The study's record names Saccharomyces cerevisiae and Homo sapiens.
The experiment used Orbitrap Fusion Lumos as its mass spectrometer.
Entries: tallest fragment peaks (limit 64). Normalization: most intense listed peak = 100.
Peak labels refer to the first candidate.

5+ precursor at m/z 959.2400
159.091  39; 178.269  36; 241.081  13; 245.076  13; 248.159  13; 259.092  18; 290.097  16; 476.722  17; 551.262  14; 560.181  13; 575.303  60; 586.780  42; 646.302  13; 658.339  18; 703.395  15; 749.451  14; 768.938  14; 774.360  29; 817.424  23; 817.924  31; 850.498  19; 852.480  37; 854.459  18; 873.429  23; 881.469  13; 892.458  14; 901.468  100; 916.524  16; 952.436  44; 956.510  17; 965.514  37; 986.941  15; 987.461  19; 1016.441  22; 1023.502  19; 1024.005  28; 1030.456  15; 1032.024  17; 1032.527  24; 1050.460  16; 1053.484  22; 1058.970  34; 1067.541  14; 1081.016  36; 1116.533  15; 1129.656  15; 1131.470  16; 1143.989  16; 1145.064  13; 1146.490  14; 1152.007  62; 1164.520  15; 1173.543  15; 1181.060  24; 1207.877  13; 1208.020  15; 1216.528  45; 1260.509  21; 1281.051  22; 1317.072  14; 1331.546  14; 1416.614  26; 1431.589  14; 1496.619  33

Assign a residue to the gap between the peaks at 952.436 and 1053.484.
Subtraction gives 101.048, which matches the residue mass of threonine (T) (101.048).

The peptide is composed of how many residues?
Peptide length = 43 residues.

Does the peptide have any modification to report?
Modified: yes (phosphorylation on T38).

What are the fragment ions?
| m/z | ion |
|---|---|
| 248.16 | y2 +TK |
| 575.30 | y5 +PTE |
| 952.44 | y8 +PVT[+79.9663] |
| 476.72 | y8²⁺ |
| 1053.48 | y9 +T |
| 817.42 | y14²⁺ |
| 901.47 | y16²⁺ +PA |
| 1023.50 | y18²⁺ +DE |
| 1081.02 | y19²⁺ +D |
| 1116.53 | y20²⁺ +A |
| 1181.06 | y21²⁺ +E |
| 1164.52 | y31³⁺ |
| 646.30 | b6 |
| 774.36 | b7 +Q |
| 873.43 | b8 +V |
| 551.26 | b10²⁺ +NN |
| 586.78 | b11²⁺ +A |
| 1416.61 | b13 +ED |
| 986.94 | b18²⁺ |
| 1030.46 | b19²⁺ +S |
| 1058.97 | b20²⁺ +G |
| 1152.01 | b21²⁺ +W |
| 1216.53 | b22²⁺ +E |
| 1281.05 | b23²⁺ +E |
| 1431.59 | b26²⁺ +ADD |
| 658.34 | y6-H3PO4 |
| 854.46 | y8-H3PO4 |
| 852.48 | y16-H3PO4²⁺ |
| 892.46 | y16-H2O²⁺ |
| 1032.02 | y19-H3PO4²⁺ |
| 1067.54 | y20-H3PO4²⁺ |
| 1050.46 | b20-NH3²⁺ |
| 1208.02 | b22-NH3²⁺ |
| 241.08 | internal EE-H2O |
| 245.08 | internal ED |
| 259.09 | internal EE |
| 290.10 | internal SSD |
| 159.09 | Imm-W |
| 817.92 | y14²⁺+i |
| 1024.01 | y18²⁺+i |
| 1032.53 | y19-H3PO4²⁺+i |

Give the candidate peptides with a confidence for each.
KSSDIDQVNNAEDPSRDTSGWEEADDEPAPIKIETPVT[+79.9663]PTETK
ID confidence: 98%

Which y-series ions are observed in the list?
y2, y5, y8, y9, y14, y16, y18, y19, y20, y21 and y31.

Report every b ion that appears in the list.
b6, b7, b8, b10, b11, b13, b18, b19, b20, b21, b22, b23 and b26.

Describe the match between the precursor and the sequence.
Theoretical m/z = 959.2385, thus error = +1.6 ppm.